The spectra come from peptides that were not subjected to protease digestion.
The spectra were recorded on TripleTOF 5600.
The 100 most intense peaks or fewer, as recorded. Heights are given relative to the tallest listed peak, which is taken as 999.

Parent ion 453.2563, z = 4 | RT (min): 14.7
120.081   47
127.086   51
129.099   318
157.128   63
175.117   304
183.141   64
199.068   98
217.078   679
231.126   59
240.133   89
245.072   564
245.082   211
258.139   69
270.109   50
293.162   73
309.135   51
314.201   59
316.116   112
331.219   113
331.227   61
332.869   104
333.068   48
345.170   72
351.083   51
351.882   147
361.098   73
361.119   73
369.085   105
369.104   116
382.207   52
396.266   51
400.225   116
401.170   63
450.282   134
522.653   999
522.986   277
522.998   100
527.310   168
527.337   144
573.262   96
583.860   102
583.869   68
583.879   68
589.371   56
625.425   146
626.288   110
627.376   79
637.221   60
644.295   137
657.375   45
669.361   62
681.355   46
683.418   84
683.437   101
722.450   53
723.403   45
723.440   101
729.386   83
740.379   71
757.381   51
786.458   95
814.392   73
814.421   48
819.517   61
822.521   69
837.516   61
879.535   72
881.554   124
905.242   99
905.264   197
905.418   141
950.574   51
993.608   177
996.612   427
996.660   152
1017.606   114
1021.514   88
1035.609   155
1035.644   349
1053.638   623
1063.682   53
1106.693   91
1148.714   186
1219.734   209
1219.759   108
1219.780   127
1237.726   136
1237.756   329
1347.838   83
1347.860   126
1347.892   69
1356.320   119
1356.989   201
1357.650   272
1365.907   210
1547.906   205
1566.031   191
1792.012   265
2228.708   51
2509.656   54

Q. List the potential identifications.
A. DEAEKALGPLLARDRR (confident, 99%)

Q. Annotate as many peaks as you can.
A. 522.65 y14+++; 217.08 a2; 1053.64 y9; 245.07 b2; 996.61 y8; 1237.76 y11; 175.12 y1; 522.99 y14+++ M+1; 1219.73 y11-H2O; 1547.91 y14-H2O; 1148.71 y10-H2O; 527.31 y9++; 1035.61 y9-H2O; 351.88 y9+++; 644.30 b6; 450.28 y7++; 881.55 y7-H2O; 400.23 int(AEKA); 331.22 y2; 316.12 b3; 626.29 b6-H2O; 332.87 y8+++; 583.86 y10++; 573.26 b5; 786.46 y6; 683.42 y12++; 1347.84 y12-H2O; 729.39 a7; 814.39 b8; 293.16 y4-NH3++; 740.38 b14++; 314.20 y2-NH3; 757.38 b7

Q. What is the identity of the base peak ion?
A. m/z 522.653 represents y14+++, namely the last 14 residues (AEKALGPLLARDRR), charge 3+.